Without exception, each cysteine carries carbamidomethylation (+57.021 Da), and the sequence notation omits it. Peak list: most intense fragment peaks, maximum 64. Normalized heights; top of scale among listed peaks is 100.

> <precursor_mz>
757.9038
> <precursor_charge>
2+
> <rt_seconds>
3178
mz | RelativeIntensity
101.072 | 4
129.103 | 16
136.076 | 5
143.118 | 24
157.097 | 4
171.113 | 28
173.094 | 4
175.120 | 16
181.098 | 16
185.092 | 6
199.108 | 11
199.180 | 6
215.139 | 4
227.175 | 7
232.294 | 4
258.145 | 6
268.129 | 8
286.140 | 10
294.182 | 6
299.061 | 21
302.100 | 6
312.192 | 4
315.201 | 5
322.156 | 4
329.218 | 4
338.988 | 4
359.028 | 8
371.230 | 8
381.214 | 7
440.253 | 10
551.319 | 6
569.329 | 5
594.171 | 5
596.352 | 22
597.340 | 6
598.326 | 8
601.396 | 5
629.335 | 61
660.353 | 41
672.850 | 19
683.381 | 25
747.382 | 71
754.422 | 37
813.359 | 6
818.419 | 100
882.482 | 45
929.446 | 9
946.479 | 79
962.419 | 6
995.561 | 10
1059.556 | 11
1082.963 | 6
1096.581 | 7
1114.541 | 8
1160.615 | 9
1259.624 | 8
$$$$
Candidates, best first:
#1 GISPTLQASPQLM[Oxidation]R, probability 99%
Mods: oxidation on M13
Elemental formula: C64H111N19O21S
Calculated mass: 1513.7923 Da
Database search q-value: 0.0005
Precursor neutral mass: 1513.793 Da
Order not fixed by the main ion series: G1-I2, P10-L12
Assignments: 175.120: y1 | 322.156: y2 | 660.353: y5 | 747.382: y6 | 818.419: y7 | 946.479: y8 | 1059.556: y9 | 1160.615: y10 | 629.335: y11^2 | 672.850: y12^2 | 171.113: b2 | 258.145: b3 | 569.329: b6 | 596.352: y5-CH4SO | 683.381: y6-CH4SO | 754.422: y7-CH4SO | 882.482: y8-CH4SO | 929.446: y8-NH3 | 995.561: y9-CH4SO | 597.340: y11-CH4SO^2 | 551.319: b6-H2O | 143.118: a2 | 157.097: int(SP-CO) | 181.098: int(PT-H2O) | 185.092: int(SP) | 199.108: int(PT) | 215.139: int(TL) | 268.129: int(SPT-H2O) | 286.140: int(SPT) | 294.182: int(PTL-H2O) | 312.192: int(PTL) | 440.253: int(PTLQ) | 101.072: Imm-Q

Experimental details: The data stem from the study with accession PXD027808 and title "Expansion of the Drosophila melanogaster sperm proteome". Taxonomy: Drosophila melanogaster. Sample details: strain: w1118; material: sperm from seminal vesicles; time: 7 days old; medium: cornmeal medium. Proteolysis: trypsin. Recorded on Q Exactive.